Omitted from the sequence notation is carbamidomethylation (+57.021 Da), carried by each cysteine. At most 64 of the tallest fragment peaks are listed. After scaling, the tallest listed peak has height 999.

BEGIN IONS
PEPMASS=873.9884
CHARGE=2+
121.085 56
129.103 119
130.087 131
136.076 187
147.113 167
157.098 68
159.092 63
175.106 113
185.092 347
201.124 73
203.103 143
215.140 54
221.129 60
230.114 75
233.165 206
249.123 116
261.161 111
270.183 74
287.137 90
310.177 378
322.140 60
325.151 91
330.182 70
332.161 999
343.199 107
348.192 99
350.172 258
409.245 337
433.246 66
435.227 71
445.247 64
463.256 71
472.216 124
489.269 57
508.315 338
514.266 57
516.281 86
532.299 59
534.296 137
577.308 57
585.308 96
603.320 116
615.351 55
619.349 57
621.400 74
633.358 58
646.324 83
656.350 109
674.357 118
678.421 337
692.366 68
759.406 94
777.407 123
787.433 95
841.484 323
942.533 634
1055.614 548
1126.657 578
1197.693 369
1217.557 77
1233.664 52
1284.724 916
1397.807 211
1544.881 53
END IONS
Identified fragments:
ion	m/z
b3-18	332.161
y12	1284.724
y8	942.533
y10	1126.657
y9	1055.614
y2	310.177
y11	1197.693
b2-18	185.092
y4	508.315
y3	409.245
y6	678.421
y7	841.484
b3	350.172
y13	1397.807
FL-28 internal	233.165
imm. Y	136.076
y1	147.113
b2	203.103
y1-17	130.087
y1-18	129.103
b7-18	674.357
b6-18	603.320
TF internal	249.123
a2	175.106
FL internal	261.161
LSAA internal	343.199
FLS internal	348.192
b8-18	787.433
SAA internal	230.114
GIV internal	270.183
y5	621.400
LS internal	201.124
b4	463.256
LTYG internal	435.227
FLS-18 internal	330.182
b7	692.366
YGIV internal	433.246
b4-18	445.247
TF-28 internal	221.129
TYG internal	322.140
LT internal	215.140
y14	1544.881
Candidate: TTFLSAALTYGIVVYK
Match probability: 0.99
Modified residues: none; Monoisotopic mass: 1745.9604 Da; Error: +1.1 ppm; Bond coverage: 14 of 15; Species: Sordaria macrospora; Precursor neutral mass: 1745.962 Da; Residues whose order the peaks leave open: none

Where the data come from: The sample was prepared from Sordaria macrospora. The sample: material: mycelium; medium: biomalt maize medium (BMM), liquid; time: 3 days growth; extract: anti-TagRFP-T pulldown, in-gel tryptic digest. The proteins underwent trypsin digestion. The spectra were recorded on Q Exactive HF. Charge deconvolution was applied to those fragments whose charge was readable.